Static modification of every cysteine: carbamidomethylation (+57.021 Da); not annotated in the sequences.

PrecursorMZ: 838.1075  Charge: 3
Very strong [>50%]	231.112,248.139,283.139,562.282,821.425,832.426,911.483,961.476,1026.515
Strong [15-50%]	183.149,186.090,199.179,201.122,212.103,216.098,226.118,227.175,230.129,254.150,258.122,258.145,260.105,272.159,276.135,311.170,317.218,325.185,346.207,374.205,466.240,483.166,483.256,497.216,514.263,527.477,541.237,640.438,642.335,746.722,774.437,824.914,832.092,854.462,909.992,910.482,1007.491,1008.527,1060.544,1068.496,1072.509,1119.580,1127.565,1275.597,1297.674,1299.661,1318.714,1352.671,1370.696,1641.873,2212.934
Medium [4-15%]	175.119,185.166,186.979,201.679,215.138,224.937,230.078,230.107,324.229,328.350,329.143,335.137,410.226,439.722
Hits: {"QFPNASLIGLTATATN(deam)HVLTDAQK": 0.90}
Calculated mass: 2511.2969 Da; Precursor error: +1.5 ppm; Matched intensity: 53%; Backbone bonds with an ion: 11 of 23; Protein match: ATP-dependent DNA helicase Q1 (RECQL, P46063); Residues: 244-267; Taxon: Homo sapiens; Observed mass: 2511.301 Da; Order not shown by the fragments: Q1-F2, P3-I8, G9-T11, T13-A14, V18-L19, T20-D21, Q23-K24
Fragment annotation: 248.14 -> a2, 832.43 -> p-NH3+++, 562.28 -> y5, 911.48 -> y8, 821.43 -> y16++, 1026.52 -> y9, 283.14 -> int. PNA, 541.24 -> b5-NH3, 1299.66 -> y12, 910.48 -> b9-H2O, 1127.57 -> y10, 212.10 -> int. PN, 1119.58 -> b22++, 254.15 -> int. ASL-H2O, 832.09 -> p-H2O+++, 1297.67 -> b13-NH3, 346.21 -> y3, 1370.70 -> y13, 483.26 -> int. PNASL, 774.44 -> y7, 199.18 -> int. LI-CO, 1008.53 -> y9-H2O, 1352.67 -> y13-H2O, 272.16 -> int. ASL, 227.18 -> int. LI, 258.15 -> y2-NH3, 1641.87 -> y16, 258.12 -> b2-H2O, 276.14 -> b2, 201.12 -> int. SL, 215.14 -> int. LT

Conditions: Source species: Homo sapiens. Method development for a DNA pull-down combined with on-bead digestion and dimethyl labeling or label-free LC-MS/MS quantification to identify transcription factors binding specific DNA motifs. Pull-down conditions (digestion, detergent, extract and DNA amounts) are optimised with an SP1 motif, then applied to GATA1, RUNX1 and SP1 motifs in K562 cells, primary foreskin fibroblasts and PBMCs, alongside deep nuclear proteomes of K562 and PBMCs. Recorded for this sample: strain: K562; treatment: none (nuclear proteome); extract: nuclear extract, FASP digest; method: label-free, SAX fractionation; fraction: SAX pH 8. Protease for the digest: trypsin. How were the ions fragmented? By HCD.